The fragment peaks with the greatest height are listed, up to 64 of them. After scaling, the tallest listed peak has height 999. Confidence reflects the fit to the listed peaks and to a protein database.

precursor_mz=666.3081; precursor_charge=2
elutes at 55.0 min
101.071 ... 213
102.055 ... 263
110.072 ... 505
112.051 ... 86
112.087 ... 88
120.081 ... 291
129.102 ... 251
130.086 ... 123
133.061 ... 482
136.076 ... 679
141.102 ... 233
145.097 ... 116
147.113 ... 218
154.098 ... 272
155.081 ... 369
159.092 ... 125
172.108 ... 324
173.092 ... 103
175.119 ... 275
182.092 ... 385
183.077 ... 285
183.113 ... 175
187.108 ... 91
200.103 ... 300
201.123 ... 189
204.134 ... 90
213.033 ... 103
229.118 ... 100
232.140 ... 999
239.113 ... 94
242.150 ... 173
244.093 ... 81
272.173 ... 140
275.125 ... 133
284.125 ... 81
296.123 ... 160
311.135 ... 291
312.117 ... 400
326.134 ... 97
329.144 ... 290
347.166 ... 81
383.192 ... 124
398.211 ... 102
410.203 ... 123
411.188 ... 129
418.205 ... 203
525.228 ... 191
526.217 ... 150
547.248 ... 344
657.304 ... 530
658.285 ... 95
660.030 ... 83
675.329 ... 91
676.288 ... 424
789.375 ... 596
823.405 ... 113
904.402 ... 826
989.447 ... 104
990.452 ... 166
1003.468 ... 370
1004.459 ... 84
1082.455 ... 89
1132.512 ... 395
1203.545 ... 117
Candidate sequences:
- QAEVDLEEAN(deam)GR: almost certain
Theoretical neutral mass: 1330.6001 Da
Precursor error: +1.2 ppm
Intensity explained: 60%
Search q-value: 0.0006
Order taken from the database: none
Peak identities:
101.071 ... 213 a1
102.055 ... 263 immonium E
110.072 ... 505 none
112.051 ... 86 none
112.087 ... 88 immonium R-NH3
120.081 ... 291 none
129.102 ... 251 none
130.086 ... 123 none
133.061 ... 482 none
136.076 ... 679 none
141.102 ... 233 none
145.097 ... 116 none
147.113 ... 218 none
154.098 ... 272 none
155.081 ... 369 none
159.092 ... 125 none
172.108 ... 324 a2
173.092 ... 103 none
175.119 ... 275 y1
182.092 ... 385 b2-H2O
183.077 ... 285 b2-NH3
183.113 ... 175 none
187.108 ... 91 none
200.103 ... 300 b2
201.123 ... 189 internal EV-CO
204.134 ... 90 none
213.033 ... 103 none
229.118 ... 100 internal EV
232.140 ... 999 y2
239.113 ... 94 none
242.150 ... 173 none
244.093 ... 81 internal AN(deam)G
272.173 ... 140 none
275.125 ... 133 none
284.125 ... 81 none
296.123 ... 160 none
311.135 ... 291 b3-H2O
312.117 ... 400 b3-NH3
326.134 ... 97 none
329.144 ... 290 b3
347.166 ... 81 y3
383.192 ... 124 none
398.211 ... 102 none
410.203 ... 123 b4-H2O
411.188 ... 129 b4-NH3
418.205 ... 203 y4
525.228 ... 191 b5-H2O
526.217 ... 150 b5-NH3
547.248 ... 344 y5
657.304 ... 530 prec-H2O(2+)
658.285 ... 95 y6-H2O
660.030 ... 83 none
675.329 ... 91 none
676.288 ... 424 y6
789.375 ... 596 y7
823.405 ... 113 none
904.402 ... 826 y8
989.447 ... 104 none
990.452 ... 166 none
1003.468 ... 370 y9
1004.459 ... 84 none
1082.455 ... 89 b10-H2O
1132.512 ... 395 y10
1203.545 ... 117 y11

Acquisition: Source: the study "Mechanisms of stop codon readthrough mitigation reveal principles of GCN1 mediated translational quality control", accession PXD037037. The study covers Caenorhabditis elegans and Homo sapiens. The enzyme used for digestion was trypsin. Instrument: Q Exactive HF; fragmentation: HCD.